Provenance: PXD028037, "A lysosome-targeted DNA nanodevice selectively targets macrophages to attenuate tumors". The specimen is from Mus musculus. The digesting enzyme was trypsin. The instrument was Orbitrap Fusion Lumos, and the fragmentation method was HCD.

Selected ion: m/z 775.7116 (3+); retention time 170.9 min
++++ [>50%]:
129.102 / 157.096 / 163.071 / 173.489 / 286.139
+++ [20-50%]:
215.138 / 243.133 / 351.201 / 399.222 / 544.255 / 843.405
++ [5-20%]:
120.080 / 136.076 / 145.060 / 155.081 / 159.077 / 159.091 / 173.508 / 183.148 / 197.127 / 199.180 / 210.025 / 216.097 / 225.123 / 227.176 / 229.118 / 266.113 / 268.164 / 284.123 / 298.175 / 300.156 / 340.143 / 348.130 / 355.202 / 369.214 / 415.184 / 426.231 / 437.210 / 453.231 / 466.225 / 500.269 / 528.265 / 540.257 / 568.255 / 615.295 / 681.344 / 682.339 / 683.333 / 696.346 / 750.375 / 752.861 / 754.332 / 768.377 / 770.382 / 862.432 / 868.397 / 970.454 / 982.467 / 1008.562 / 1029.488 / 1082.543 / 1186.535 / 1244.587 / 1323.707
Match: GVEIEGPLSAQTNWDIAHMISG
P(correct): 99%
Not ruled out: none in contention
Chemical formula: C101H157N27O34S | Calculated mass: 2324.1107 Da | Error: +1.0 ppm | Share of listed intensity explained: 59% | Taxon: Mus musculus | Residues the ladder does not order: G1-V2, G6-P7, L8-Q11, T12-N13, D15-I16, H18-I20, S21-G22
Fragment assignments:
ion	m/z
b_2	157.10
b_3	286.14
y_2	163.07
a_2	129.10
EI-CO internal	215.14
y_5	544.26
y_8	843.41
b_4	399.22
EI internal	243.13
b_5	528.27
W immonium	159.09
a_5	500.27
EI-H2O internal	225.12
y_9	1029.49
TN internal	216.10
AHM internal	340.14
y_6	615.30
IEG internal	300.16
b_7	682.34
y_2-H2O	145.06
PLS internal	298.18
GP internal	155.08
SA internal	159.08
VE internal	229.12
DIAH internal	437.21
EGP-H2O internal	266.11
EGP internal	284.12
GPL internal	268.16
PLSA internal	369.21
y_11	1244.59